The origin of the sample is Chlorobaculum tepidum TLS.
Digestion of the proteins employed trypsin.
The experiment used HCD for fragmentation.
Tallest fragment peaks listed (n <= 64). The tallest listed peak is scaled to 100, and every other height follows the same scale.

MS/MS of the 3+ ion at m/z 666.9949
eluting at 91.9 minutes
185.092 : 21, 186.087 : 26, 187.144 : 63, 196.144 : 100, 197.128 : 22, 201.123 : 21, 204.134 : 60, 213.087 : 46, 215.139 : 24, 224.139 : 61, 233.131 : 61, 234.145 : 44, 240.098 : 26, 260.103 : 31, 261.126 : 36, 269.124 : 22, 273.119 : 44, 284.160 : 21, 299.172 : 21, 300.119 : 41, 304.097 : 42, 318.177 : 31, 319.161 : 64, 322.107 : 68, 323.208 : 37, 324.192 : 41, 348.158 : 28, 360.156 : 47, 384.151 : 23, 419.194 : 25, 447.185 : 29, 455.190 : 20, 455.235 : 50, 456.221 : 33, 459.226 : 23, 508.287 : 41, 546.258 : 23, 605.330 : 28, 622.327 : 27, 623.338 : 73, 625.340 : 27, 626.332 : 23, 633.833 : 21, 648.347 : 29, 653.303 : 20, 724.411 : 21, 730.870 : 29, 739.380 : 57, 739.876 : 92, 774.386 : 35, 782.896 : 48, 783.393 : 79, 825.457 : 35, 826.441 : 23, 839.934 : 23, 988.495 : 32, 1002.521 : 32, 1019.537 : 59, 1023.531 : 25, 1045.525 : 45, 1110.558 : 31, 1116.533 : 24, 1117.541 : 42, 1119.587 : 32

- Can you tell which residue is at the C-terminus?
  Lysine (K)

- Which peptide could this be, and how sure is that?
  SSM[Oxidation]ISPDFVGHTVAVHNGK, 99%

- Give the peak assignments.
  y2 = 204.134, int. SPD = 300.119, b3-18 = 304.097, y3 = 318.177, b3 = 322.107, int. SM[Oxidation]I = 348.158, int. PDF = 360.156, int. DFVG = 419.194, int. SPDF = 447.185, y4 = 455.235, int. PDFV = 459.226, y6 = 625.340, int. PDFVGH = 653.303, y7 = 724.411, y14-17^2 = 730.870, y14^2 = 739.380, y14^2+i = 739.876, y15-17^2 = 774.386, y15^2 = 782.896, y15^2+i = 783.393, y8 = 825.457, y10 = 1019.537

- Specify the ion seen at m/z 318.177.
  m/z 318.177 = y3; the last 3 residues (NGK), charge 1+.

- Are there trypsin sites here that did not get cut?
  No missed cleavages.

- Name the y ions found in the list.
  y2, y3, y4, y6, y7, y8, y10, y14 and y15.

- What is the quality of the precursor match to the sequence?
  0.0 ppm, based on a calculated m/z of 666.9949.